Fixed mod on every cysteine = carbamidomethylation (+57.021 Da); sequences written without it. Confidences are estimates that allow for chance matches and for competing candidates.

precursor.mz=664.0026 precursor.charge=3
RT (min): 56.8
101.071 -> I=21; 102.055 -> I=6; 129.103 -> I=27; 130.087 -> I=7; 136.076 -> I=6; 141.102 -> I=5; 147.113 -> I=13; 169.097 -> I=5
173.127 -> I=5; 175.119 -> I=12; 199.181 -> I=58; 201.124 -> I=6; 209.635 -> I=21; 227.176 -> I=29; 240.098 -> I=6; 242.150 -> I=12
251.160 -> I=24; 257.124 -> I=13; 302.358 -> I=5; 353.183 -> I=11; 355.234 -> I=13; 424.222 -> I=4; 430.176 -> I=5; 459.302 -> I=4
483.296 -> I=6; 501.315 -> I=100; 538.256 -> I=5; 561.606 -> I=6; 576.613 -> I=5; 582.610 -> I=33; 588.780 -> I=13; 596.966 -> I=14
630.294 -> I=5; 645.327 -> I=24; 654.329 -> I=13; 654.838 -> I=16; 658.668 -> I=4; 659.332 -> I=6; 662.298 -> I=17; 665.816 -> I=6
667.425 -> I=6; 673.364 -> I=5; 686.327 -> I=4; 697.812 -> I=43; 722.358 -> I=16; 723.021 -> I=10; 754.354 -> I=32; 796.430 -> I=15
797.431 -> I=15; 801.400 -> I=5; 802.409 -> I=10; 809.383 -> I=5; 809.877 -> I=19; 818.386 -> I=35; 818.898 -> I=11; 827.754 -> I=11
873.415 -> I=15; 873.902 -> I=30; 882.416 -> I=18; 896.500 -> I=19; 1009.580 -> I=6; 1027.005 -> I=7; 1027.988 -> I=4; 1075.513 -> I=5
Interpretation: LLQQLAM(+15.99)TGSEEGDPRTK
Assignment confidence: very strong, 99%
Elemental formula: C82H140N24O31S | Theoretical neutral mass: 1988.9837 Da | Precursor mass error: +1.1 ppm | Protein match: GTPase-activating protein and VPS9 domain-containing protein 1 (GAPVD1, Q14C86) | Residues: 347-364 | Protein's organism: Homo sapiens | Residues whose order the peaks leave open: G9-E11, G13-D14, P15-T17
Peaks accounted for: 101.07 is imm(Q), 102.06 is imm(E), 129.10 is y1-H2O, 130.09 is y1-NH3, 147.11 is y1, 199.18 is a2, 227.18 is b2, 242.15 is internal-LQ, 251.16 is y4(2+), 257.12 is internal-QQ, 355.23 is b3, 483.30 is b4, 501.32 is y4, 538.26 is y10(2+), 588.78 is y11(2+), 630.29 is y12-CH4SO(2+), 662.30 is y12(2+), 665.82 is y13-CH4SO(2+), 673.36 is y6, 697.81 is y13(2+), 722.36 is y14-CH4SO(2+), 754.35 is y14(2+), 797.43 is b7-NH3, 802.41 is y7, 809.38 is y15-H2O(2+), 809.88 is y15-NH3(2+), 818.39 is y15(2+), 873.42 is y16-H2O(2+), 873.90 is y16-NH3(2+), 882.42 is y16(2+), 1075.51 is y10

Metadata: The sample originates from Homo sapiens. Experimental condition: material: cultured breast cancer cells. Peptides were generated by digestion with trypsin. Frag. method: HCD.